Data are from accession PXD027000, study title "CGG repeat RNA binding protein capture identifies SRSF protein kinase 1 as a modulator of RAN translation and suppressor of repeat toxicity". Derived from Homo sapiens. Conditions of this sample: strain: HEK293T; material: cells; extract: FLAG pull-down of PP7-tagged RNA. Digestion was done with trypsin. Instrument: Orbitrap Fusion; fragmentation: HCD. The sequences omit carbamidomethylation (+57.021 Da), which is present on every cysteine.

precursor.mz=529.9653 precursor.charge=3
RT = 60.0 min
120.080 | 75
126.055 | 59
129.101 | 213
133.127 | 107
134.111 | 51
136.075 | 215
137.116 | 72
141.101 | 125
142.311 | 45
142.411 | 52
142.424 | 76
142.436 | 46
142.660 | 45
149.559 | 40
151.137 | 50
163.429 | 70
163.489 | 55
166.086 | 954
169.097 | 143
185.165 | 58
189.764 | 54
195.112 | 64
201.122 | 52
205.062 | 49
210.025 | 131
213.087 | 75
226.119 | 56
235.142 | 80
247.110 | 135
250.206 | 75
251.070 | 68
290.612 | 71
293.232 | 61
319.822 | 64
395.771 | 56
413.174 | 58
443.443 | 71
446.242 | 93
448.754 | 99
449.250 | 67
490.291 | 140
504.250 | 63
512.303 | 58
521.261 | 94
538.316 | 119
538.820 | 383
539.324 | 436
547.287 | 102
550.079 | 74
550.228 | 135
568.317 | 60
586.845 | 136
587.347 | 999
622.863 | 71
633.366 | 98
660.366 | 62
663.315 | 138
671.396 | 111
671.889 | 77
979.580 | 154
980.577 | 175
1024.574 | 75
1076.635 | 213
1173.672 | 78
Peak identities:
y1 +K(+4): 151.137
y2 +V: 250.206
y8: 979.580
y8^2: 490.291
y9 +P: 1076.635
y9^2: 538.820
y10 +P: 1173.672
y10^2: 587.347
y11^2 +A: 622.863
y12^2 +P: 671.396
b2 +VM(ox): 247.110
y1-H2O: 133.127
y1-NH3: 134.111
y9^2 isotope: 539.324
y8 isotope: 980.577
ID: VM(ox)PAPPPK(+4)ENAWVK(+4), confident
Formula: C73H106[2H]8N18O19S; Matched intensity: 39%; Backbone bonds with an ion: 7 of 13; From protein: Eukaryotic translation initiation factor 4B (EIF4B, P23588); Neutral mass: 1586.874 Da